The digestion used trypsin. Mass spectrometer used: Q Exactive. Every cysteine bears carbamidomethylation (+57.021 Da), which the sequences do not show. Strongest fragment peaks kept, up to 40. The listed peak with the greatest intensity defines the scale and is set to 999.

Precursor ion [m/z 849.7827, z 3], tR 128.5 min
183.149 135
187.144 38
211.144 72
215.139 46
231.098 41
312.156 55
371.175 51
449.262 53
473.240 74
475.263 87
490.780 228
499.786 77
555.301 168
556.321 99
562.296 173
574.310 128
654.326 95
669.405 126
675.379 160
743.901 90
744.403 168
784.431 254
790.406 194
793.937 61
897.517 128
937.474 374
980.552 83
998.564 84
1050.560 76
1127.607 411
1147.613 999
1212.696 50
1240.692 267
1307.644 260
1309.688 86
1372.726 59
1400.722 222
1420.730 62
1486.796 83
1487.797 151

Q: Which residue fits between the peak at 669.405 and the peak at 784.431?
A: The match is aspartate (D): gap 115.026, residue mass 115.027.

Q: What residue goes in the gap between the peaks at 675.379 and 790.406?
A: The gap is 115.027, which matches aspartate (D), residue mass 115.027.

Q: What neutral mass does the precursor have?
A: First m/z − 1.00728, then × 3: 2546.326 Da.

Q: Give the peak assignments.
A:
475.26 → y5+
562.30 → y6+ +S
675.38 → y7+ +I
790.41 → y8+ +D
937.47 → y9+ +F
1050.56 → y10+ +I
1147.61 → y11+ +P
574.31 → y11++
1307.64 → y12+ +C
654.33 → y12++
1420.73 → y13+ +L
556.32 → b6+
669.41 → b7+ +I
784.43 → b8+ +D
897.52 → b9+ +L
449.26 → b9++
998.56 → b10+ +T
499.79 → b10++
1127.61 → b11+ +E
1240.69 → b12+ +L
1400.72 → b13+ +C
980.55 → b10-H2O+
490.78 → b10-H2O++
555.30 → b11-H2O++
1212.70 → a12+
1372.73 → a13+
183.15 → internal-PI-CO
187.14 → internal-LT-CO
211.14 → internal-PI
215.14 → internal-LT
231.10 → internal-TE
371.18 → internal-LCP
473.24 → internal-PIFD

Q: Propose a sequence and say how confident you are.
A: RGGVSVIDLTELCPIFDISGTAAR
Certainty: very strong, 99%

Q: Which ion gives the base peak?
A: m/z 1147.613: y11+, the last 11 residues (PIFDISGTAAR), charge 1+.